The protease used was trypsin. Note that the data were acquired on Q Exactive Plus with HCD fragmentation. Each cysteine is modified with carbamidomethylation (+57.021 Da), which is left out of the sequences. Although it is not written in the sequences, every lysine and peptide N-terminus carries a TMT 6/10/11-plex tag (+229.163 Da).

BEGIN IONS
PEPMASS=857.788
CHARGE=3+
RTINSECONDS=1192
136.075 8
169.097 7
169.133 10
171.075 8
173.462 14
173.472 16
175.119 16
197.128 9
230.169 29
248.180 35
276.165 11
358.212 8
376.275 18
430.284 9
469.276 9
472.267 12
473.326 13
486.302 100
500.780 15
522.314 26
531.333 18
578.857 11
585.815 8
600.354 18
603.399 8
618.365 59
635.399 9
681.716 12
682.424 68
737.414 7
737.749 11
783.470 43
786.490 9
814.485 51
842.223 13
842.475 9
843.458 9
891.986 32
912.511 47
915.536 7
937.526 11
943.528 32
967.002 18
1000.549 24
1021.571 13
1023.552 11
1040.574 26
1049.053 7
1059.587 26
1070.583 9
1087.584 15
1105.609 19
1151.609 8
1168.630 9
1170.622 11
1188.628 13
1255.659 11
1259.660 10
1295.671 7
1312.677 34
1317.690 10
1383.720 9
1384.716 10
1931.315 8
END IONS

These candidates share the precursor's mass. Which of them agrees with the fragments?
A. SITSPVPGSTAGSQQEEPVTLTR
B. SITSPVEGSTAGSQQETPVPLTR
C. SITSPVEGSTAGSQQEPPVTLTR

Option B. Compare the matched b and y ions: 6 for A, 20 for B and 18 for C.

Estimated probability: 99%
What each peak is: 169.133 [PV-CO internal]; 175.119 [y1]; 197.128 [PV internal]; 230.169 [intact tag]; 276.165 [y2]; 430.284 [b2]; 469.276 [y4-NH3]; 486.302 [y4]; 531.333 [b3]; 600.354 [b4-H2O]; 618.365 [b4]; 682.424 [y6]; 783.470 [y7]; 786.490 [a6]; 814.485 [b6]; 912.511 [y8]; 915.536 [a7]; 943.528 [b7]; 1000.549 [b8]; 1023.552 [y9-NH3]; 1040.574 [y9]; 1059.587 [a9]; 1087.584 [b9]; 1151.609 [y10-NH3]; 1168.630 [y10]; 1170.622 [b10-H2O]; 1188.628 [b10]; 1255.659 [y11]; 1259.660 [b11]; 1312.677 [y12]; 1383.720 [y13]; 1384.716 [y13 iso1]